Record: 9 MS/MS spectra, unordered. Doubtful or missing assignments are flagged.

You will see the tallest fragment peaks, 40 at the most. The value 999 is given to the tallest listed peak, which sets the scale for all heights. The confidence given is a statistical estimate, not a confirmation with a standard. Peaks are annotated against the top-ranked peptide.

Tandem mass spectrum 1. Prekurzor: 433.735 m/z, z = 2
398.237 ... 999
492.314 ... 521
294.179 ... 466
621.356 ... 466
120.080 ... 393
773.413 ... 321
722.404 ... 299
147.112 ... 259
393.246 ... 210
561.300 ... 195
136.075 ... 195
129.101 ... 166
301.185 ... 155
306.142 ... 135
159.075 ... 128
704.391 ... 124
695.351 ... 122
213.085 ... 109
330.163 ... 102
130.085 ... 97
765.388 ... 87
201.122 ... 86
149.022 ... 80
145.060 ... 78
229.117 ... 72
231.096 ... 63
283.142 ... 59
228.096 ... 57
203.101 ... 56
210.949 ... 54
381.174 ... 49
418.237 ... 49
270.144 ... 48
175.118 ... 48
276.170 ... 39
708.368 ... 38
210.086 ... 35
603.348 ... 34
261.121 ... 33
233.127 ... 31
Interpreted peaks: y4 492.31 | y2 294.18 | y5 621.36 | immonium F 120.08 | y6 722.40 | y1 147.11 | y3 393.25 | y1-18 129.10 | y6-18 704.39 | int TE-18 213.09 | int TEV 330.16 | y1-17 130.09 | int EV-28 201.12 | b2 145.06 | int EV 229.12 | int TE 231.10 | b3-18 228.10 | int TE-28 203.10 | y2-18 276.17 | y5-18 603.35
Top candidate: GSTEVVFK, probability 0.99
Modified residues: none | Molecular formula: C39H63N9O13

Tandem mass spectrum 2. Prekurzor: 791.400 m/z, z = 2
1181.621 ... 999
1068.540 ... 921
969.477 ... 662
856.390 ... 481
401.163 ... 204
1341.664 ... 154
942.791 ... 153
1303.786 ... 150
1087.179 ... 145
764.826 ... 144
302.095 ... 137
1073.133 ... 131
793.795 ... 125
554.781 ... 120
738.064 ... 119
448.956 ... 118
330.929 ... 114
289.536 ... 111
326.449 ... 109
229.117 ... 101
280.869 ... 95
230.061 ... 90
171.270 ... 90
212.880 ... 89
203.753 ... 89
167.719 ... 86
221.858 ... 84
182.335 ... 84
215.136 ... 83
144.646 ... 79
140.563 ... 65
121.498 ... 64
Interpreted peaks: y10 1181.62 | y9 1068.54 | y8 969.48 | y7 856.39 | b4 401.16 | b3 302.10 | int EV 229.12
Top candidate: GDEVIVIDNFFTGR, probability 0.90
Modified residues: none | Molecular formula: C71H108N18O23

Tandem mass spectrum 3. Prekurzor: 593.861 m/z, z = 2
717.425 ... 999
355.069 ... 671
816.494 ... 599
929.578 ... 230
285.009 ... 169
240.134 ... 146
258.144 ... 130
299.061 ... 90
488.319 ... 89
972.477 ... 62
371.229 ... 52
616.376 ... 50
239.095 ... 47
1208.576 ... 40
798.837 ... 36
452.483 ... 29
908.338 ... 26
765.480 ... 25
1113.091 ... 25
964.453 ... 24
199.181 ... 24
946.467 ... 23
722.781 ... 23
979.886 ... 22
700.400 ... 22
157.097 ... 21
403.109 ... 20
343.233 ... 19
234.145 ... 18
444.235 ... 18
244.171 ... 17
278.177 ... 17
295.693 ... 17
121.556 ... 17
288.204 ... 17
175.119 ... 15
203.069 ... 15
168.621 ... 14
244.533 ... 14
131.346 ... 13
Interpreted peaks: y6 717.43 | y7 816.49 | y8 929.58 | b3-18 240.13 | b3 258.14 | y4 488.32 | b4 371.23 | y5 616.38 | y6-17 700.40 | a4 343.23 | y2 288.20 | y1 175.12
Top candidate: GSLLVTQSILR, probability 0.99
Modified residues: none | Molecular formula: C52H95N15O16

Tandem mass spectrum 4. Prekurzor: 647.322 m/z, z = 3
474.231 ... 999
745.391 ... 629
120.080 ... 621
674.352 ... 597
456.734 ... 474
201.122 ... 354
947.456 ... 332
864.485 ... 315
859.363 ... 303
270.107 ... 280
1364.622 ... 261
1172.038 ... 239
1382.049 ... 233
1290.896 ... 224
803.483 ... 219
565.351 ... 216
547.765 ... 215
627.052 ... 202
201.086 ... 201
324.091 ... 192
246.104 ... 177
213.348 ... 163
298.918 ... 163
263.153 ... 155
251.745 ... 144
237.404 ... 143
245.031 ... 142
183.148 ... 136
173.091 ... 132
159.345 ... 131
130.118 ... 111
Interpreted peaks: y7 745.39 | immonium F 120.08 | y6 674.35 | b2 201.09 | a2 173.09
Top candidate: AEDFFTSGLNIAGNTINR, probability 0.60

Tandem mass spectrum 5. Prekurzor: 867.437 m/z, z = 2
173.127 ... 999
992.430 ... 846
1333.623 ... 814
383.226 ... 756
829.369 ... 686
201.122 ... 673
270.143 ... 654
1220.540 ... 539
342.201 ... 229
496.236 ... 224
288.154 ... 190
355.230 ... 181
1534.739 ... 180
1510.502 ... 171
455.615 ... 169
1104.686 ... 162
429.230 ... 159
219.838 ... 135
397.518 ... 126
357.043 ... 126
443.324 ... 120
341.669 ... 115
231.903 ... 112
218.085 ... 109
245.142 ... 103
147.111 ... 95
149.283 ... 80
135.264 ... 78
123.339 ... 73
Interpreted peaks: a2 173.13 | y8 992.43 | y11 1333.62 | b4-18 383.23 | y7 829.37 | b2 201.12 | b3-18 270.14 | y10 1220.54 | int ILD 342.20 | y4 496.24 | b3 288.15 | int SILD 429.23 | y1 147.11
Top candidate: SISILDIYGFESFDK, probability 0.99
Modified residues: none | Molecular formula: C81H120N16O26

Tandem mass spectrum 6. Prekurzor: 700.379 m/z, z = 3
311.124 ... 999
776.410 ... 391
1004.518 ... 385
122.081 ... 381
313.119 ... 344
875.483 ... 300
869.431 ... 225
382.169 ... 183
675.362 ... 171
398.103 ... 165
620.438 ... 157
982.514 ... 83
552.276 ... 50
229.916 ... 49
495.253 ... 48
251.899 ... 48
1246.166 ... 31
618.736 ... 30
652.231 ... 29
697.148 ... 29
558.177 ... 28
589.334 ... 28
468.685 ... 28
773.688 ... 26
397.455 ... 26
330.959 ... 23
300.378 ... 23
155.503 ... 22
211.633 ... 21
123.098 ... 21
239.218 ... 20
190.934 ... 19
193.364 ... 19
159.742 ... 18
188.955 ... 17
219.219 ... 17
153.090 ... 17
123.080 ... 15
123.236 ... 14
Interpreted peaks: y7 776.41 | y9 1004.52 | y8 875.48 | b9 869.43 | b4-18 382.17 | y6 675.36 | b10 982.51 | b6-18 552.28 | b5-18 495.25
Top candidate: EQAAIGLGELIEVTSEQALK, probability 0.90
Modified residues: none | Molecular formula: C91H155N23O33

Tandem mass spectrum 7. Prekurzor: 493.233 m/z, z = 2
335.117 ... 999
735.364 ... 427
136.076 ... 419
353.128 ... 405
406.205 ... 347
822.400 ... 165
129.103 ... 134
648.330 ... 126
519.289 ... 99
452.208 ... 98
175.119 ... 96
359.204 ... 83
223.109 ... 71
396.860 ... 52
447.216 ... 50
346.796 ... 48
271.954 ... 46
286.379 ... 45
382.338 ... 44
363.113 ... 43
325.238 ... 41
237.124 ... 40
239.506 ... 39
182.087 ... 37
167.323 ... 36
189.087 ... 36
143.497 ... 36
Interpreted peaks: y7 735.36 | immonium Y 136.08 | y4 406.21 | y8 822.40 | y6 648.33 | y5 519.29 | y1 175.12 | a2 223.11
Top candidate: YSSELSSGR, probability 0.99
Modified residues: none | Molecular formula: C40H64N12O17

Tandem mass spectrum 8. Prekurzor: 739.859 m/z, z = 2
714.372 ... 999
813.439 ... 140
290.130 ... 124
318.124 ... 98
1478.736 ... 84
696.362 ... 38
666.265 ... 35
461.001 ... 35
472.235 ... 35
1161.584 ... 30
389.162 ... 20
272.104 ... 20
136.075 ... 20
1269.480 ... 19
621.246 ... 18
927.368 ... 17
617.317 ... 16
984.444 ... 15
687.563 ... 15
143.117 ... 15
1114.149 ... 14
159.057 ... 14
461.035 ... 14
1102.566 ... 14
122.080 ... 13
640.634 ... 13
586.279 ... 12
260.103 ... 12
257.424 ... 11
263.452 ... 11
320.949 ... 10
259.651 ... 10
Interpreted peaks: y7 714.37 | y8 813.44 | a2 290.13 | b2 318.12 | y7-18 696.36 | b5 666.27 | y11 1161.58 | b3 389.16 | immonium Y 136.08 | y6 617.32
Top candidate: MWANYVPPATNSK, probability 0.90
Modified residues: none | Molecular formula: C67H99N17O19S

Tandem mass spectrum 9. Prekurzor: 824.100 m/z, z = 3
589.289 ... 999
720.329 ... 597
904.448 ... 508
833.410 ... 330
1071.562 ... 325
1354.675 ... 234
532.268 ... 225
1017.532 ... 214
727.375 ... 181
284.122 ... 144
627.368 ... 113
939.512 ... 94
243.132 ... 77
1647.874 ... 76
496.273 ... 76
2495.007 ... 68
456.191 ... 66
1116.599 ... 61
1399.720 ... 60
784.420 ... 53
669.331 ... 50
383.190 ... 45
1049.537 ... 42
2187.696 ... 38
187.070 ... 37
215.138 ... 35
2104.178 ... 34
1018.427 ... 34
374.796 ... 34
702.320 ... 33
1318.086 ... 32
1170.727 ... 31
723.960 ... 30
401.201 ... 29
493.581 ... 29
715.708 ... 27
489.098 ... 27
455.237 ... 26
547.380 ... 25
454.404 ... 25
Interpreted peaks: y7 589.29 | y8 720.33 | y10 904.45 | y9 833.41 | b11 1071.56 | b14 1354.68 | y6 532.27 | y11 1017.53 | int PGE 284.12 | b6 627.37 | b10-18 939.51 | b2 243.13 | b5-18 496.27 | y12 1116.60 | y15 1399.72 | int PGEV 383.19 | int GE 187.07 | a2 215.14 | y8-18 702.32
Top candidate: EILTGISGSVNPGEVLALMGPSGSGK, probability 0.90
Modified residues: none | Molecular formula: C106H180N28O37S

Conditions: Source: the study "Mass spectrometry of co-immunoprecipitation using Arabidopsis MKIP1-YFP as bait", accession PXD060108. The sample was prepared from Arabidopsis thaliana. Cleaved with trypsin. Instrument used: Q Exactive. Note that fragments of known charge are reported as if singly charged.